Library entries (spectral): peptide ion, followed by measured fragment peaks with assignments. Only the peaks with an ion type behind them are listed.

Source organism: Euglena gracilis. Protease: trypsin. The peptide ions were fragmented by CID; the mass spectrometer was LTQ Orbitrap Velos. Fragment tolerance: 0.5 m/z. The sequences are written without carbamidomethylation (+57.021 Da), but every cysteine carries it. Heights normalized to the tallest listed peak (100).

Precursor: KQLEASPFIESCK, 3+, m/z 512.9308
    peak(318.63, 14) = y5++
    peak(377.94, 9) = b7++
    peak(394.28, 15) = y3+
    peak(440.83, 100) = y7++
    peak(451.43, 10) = b8++
    peak(484.44, 11) = y8++
    peak(523.24, 41) = y4+
    peak(524.37, 6) = y4+ isotope
    peak(570.43, 9) = b5+
    peak(572.46, 14) = b10++
    peak(615.96, 8) = b11++
    peak(636.36, 24) = y5+
    peak(637.35, 6) = y5+ isotope
    peak(639.41, 11) = b6-H2O+
    peak(657.45, 42) = b6+
    peak(658.34, 12) = b6+ isotope
    peak(901.55, 15) = b8+
    peak(902.66, 6) = b8+ isotope
Assignment confidence: confident

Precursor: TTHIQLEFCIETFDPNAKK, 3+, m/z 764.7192
    peak(279.35, 6) = y5++
    peak(340.21, 7) = b3+
    peak(557.40, 66) = y5+
    peak(558.41, 17) = y5+ isotope
    peak(622.54, 7) = b10++
    peak(661.96, 8) = y11++
    peak(672.43, 16) = y6+
    peak(673.53, 7) = y6+ isotope
    peak(694.55, 9) = b6+
    peak(697.71, 100) = y17+++
    peak(731.47, 10) = y18+++
    peak(735.25, 7) = y12++
    peak(819.51, 18) = y7+
    peak(820.48, 8) = y7+ isotope
    peak(823.48, 18) = b7+
    peak(824.51, 9) = b7+ isotope
    peak(856.64, 17) = y14++
    peak(868.36, 8) = b14++
    peak(920.68, 69) = y15++ or y8+
    peak(970.54, 11) = b8+
    peak(971.60, 7) = b8+ isotope
    peak(977.29, 46) = y16++
    peak(1045.82, 15) = y17++
    peak(1049.55, 29) = y9+
    peak(1050.67, 15) = y9+ isotope
    peak(1130.60, 15) = b9+
    peak(1131.65, 9) = b9+ isotope
    peak(1162.72, 7) = y10+
Assignment confidence: confident

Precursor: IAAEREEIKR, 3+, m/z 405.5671
    peak(185.28, 4) = b2+
    peak(368.17, 2) = y9+++
    peak(480.43, 3) = y7++
    peak(516.14, 100) = y8++
    peak(551.63, 80) = y9++
Assignment confidence: confident

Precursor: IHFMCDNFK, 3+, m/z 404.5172
    peak(251.26, 100) = b2+
    peak(276.17, 5) = y2-H2O+
    peak(294.16, 12) = y2+
    peak(342.27, 30) = y5++
    peak(345.27, 28) = b5++
    peak(408.28, 8) = y3+
    peak(459.69, 7) = b7++
    peak(472.27, 5) = y7-H2O++
    peak(481.39, 17) = y7++
    peak(523.33, 97) = y4+
    peak(524.42, 28) = y4+ isotope
    peak(529.31, 41) = b4+
    peak(530.36, 14) = b4+ isotope
    peak(550.03, 8) = y8++
    peak(666.35, 9) = y5-NH3+
    peak(683.36, 38) = y5+
    peak(684.40, 15) = y5+ isotope
Assignment confidence: confident